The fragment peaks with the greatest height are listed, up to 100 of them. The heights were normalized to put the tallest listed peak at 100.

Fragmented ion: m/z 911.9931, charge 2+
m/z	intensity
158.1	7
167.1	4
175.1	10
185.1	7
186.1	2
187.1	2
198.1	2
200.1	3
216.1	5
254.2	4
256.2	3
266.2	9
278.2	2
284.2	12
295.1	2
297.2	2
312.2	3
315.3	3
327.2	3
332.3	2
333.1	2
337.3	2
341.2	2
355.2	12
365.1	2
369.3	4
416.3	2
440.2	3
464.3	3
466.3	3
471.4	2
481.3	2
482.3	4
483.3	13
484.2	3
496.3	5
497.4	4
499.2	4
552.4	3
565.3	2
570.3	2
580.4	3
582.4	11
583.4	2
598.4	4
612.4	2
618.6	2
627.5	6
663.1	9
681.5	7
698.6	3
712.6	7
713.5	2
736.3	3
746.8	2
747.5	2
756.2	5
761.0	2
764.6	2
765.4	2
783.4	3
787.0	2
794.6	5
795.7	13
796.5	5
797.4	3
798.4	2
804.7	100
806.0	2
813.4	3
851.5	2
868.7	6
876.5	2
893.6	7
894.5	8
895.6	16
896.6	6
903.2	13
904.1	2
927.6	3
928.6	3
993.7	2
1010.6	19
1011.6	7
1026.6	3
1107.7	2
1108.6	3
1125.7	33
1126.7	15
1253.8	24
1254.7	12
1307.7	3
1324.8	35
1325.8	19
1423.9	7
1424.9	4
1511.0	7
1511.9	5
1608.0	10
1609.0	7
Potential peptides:
* SKPSVAKDDTLVVNGHR: very high
Elemental formula: C77H131N25O26 | Bonds covered: 15 of 16 | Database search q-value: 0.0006 | Protein: Glyceraldehyde-3-phosphate dehydrogenase, glycosomal (P22512) | Protein positions: 68-84
What each peak is: y15^2 at 804.7, y12 at 1324.8, y10 at 1125.7, y11 at 1253.8, y12+i at 1325.8, y9 at 1010.6, y8 at 895.6, y10+i at 1126.7, y15-18^2 or b8-18 at 795.7, y4 at 483.3, p-18^2 at 903.2, y11+i at 1254.7, y5 at 582.4, y15 at 1608.0, y1 at 175.1, y12^2 at 663.1, y15+i at 1609.0, y14 at 1511.0, y13 at 1423.9, y13^2 at 712.6, y11^2 at 627.5, y16^2 at 868.7, y8+i at 896.6, b2 at 216.1, y7 at 794.6, b15 at 1511.9, y13+i at 1424.9, b5-17 at 482.3, y3 at 369.3, y4-17 at 466.3, b9 at 928.6, y10-17 at 1108.6, y4+i at 484.2, y2 at 312.2, y12-17 at 1307.7, b6-18 at 552.4, b7 at 698.6, b2-18 at 198.1, b5-18 at 481.3, y5-17 at 565.3, y10-18 at 1107.7, y9-17 at 993.7, y5+i at 583.4, a5 at 471.4

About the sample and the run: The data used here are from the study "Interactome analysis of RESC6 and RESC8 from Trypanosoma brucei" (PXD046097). Source species: Trypanosoma brucei. Protease for the digest: trypsin. Fragmentation: HCD; instrument: Orbitrap Fusion Lumos. Fragment tolerance: 0.5 m/z.